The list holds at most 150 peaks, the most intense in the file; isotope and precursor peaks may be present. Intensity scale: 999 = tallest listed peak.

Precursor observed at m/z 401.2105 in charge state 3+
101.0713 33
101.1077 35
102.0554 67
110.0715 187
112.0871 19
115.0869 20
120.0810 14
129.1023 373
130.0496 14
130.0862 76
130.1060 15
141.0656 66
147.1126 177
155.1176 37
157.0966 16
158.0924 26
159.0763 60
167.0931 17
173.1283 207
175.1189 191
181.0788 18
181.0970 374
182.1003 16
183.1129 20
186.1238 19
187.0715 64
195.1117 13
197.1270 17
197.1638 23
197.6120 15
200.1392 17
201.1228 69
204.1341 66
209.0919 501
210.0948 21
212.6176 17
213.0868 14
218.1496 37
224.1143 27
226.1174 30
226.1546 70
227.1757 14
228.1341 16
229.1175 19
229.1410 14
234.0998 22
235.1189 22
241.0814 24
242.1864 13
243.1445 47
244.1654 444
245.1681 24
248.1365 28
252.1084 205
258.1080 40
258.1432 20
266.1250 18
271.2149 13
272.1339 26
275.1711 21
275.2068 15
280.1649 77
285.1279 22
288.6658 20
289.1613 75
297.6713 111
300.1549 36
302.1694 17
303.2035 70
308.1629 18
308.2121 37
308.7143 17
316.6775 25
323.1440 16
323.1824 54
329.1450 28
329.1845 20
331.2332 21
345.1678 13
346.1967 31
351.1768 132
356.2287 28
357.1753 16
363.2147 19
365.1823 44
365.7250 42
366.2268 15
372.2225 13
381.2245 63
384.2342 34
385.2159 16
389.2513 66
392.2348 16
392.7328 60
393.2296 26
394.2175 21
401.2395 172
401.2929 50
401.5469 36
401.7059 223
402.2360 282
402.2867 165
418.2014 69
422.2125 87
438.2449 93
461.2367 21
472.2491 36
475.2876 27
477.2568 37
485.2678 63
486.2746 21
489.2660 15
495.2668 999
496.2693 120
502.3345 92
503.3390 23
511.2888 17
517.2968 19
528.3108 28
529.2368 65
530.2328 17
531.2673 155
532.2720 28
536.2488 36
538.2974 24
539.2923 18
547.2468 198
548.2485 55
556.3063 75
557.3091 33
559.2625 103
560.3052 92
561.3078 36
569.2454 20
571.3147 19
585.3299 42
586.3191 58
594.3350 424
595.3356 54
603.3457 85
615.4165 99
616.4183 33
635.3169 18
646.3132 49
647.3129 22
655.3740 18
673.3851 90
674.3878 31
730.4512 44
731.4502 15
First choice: KVQEAVEENR
Match probability: 90%
Other candidates: -
Modified residues: none | Chemical formula: C49H84N16O19 | Cleavages seen: 7 of 9 | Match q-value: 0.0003 | Organism: Mus musculus
Annotation: {"547.2468": "y4", "175.1189": "y1", "289.1613": "y2", "556.3063": "b5", "418.2014": "y3", "102.0554": "Imm-E", "529.2368": "y4-H2O", "485.2678": "b4", "548.2485": "y4 M+1", "646.3132": "y5", "101.1077": "a1", "101.0713": "Imm-Q", "557.3091": "b5 M+1", "528.3108": "a5", "356.2287": "b3", "158.0924": "y1-NH3", "272.1339": "y2-NH3", "538.2974": "b5-H2O", "647.3129": "y5 M+1", "486.2746": "b4 M+1", "112.0871": "Imm-R-NH3", "655.3740": "b6"}

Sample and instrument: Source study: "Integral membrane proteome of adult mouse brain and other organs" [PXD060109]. The sample originates from Mus musculus. Recorded for this sample: genotype: wild type; material: spleen; extract: integral membrane fraction (carbonate-extracted); time: adult. The enzyme used for digestion was trypsin.